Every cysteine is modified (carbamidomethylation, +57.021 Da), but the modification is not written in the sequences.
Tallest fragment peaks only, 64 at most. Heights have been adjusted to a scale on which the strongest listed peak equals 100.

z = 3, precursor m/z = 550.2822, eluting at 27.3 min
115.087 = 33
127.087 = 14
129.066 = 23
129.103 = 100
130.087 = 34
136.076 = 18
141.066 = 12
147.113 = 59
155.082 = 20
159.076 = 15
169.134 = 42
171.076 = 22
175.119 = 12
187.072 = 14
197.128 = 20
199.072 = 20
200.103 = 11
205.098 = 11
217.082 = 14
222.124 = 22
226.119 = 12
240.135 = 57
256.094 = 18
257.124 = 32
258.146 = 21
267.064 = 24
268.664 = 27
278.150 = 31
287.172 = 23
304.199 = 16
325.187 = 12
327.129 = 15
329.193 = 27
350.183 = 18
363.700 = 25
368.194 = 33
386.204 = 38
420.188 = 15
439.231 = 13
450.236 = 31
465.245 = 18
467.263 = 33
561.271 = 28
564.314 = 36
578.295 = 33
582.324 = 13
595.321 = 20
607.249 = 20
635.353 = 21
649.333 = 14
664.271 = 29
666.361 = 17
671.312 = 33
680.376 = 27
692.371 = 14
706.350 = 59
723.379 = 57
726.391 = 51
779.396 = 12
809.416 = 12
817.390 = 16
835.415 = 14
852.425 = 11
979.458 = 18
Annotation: y1 +K at 147.113 | y2 +R(cit) at 304.199 | y3 +Y at 467.263 | y4 +Q at 595.321 | y5 +A at 666.361 | y6 +G at 723.379 | y7 +E at 852.425 | b2 +EK at 258.146 | b3 +Q at 386.204 | b5 +PV at 582.324 | y1-H2O at 129.103 | y1-NH3 at 130.087 | y2-NH3 at 287.172 | y3-NH3 at 450.236 | y4-NH3 at 578.295 | y5-NH3 at 649.333 | y6-NH3 at 706.350 | y9-NH3 at 979.458 | b2-H2O at 240.135 | b3-H2O at 368.194 | b4-H2O at 465.245 | b5-H2O at 564.314 | b6-H2O at 635.353 | b7-H2O at 692.371 | internal-AG at 129.066 | internal-EG-CO at 159.076 | internal-PV-CO at 169.134 | internal-EG at 187.072 | internal-PV at 197.128 | internal-SE-H2O at 199.072 | internal-AQ at 200.103 | internal-SE at 217.082 | internal-QP at 226.119 | internal-GAQ at 257.124 | internal-QPV at 325.187 | internal-GAQY at 420.188 | immonium Y at 136.076
Peptide call: EKQPVAGSEGAQYR(cit)K
ID confidence: secure, 99%
PTMs: citrullination on R14
Precursor mass error: +1.9 ppm
Bond coverage: 10 of 14
Protein: Testin (TES, Q9UGI8)
Protein positions: 133-147
Taxon: Homo sapiens
Measured neutral mass: 1647.825 Da

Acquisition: The sample derives from Homo sapiens. Proteins were subjected to digestion with trypsin. Which fragmentation method? HCD.